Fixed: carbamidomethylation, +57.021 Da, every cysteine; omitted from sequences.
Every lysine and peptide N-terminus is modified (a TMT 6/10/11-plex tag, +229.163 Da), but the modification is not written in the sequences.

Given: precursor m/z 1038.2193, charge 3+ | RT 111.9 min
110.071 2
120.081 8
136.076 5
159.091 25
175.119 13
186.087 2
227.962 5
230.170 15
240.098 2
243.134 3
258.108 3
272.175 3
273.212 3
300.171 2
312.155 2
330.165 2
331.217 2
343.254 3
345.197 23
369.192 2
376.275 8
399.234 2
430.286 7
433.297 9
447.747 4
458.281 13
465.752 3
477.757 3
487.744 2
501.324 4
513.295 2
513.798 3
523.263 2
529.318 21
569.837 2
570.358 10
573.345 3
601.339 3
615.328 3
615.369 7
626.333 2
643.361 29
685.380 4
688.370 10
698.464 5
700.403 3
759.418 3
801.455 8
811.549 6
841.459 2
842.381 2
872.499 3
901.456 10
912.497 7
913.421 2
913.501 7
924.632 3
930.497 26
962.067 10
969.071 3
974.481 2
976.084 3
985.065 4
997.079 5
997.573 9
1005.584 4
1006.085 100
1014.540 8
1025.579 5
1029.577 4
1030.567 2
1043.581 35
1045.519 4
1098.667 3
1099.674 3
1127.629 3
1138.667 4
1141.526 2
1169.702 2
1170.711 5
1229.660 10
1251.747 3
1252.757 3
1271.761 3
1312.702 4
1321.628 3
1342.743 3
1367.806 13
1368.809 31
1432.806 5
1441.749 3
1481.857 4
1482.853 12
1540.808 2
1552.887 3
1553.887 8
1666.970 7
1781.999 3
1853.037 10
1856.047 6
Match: TIEDIELWLSEIEGQLLSEDHGK
ID confidence: confident
Lower-ranked matches: none in contention
Modifications: only the fixed ones; Molecular formula: C133[13C]8H224N30[15N]2O46; Calculated mass: 3111.6382 Da; Explained intensity: 29%; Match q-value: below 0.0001; From protein: Spectrin alpha chain (alpha-Spec, P13395); Position in protein: 689-711
Assigned peaks: {"110.071": "immonium H", "159.091": "immonium W", "230.170": "intact tag", "312.155": "internal-LSE-H2O", "330.165": "internal-LSE", "331.217": "b1", "376.275": "y1", "433.297": "y2", "570.358": "y3", "573.345": "b3", "685.380": "y4", "688.370": "b4", "801.455": "b5", "901.456": "y6", "930.497": "b6", "1014.540": "y7", "1025.579": "b7-H2O", "1043.581": "b7", "1127.629": "y8", "1229.660": "b8", "1312.702": "y10", "1342.743": "b9", "1441.749": "y11", "1540.808": "b11-H2O"}

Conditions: The sample comes from Drosophila melanogaster. Sample details: material: embryos; time: 18-24 h after egg laying; extract: anti-HA immunoprecipitation; mixed conditions: BRWD3-HA IP and Oregon-R control IP, 3 replicates each. Digestion was done with trypsin. The instrument in this experiment was Orbitrap Fusion; ions were fragmented by HCD.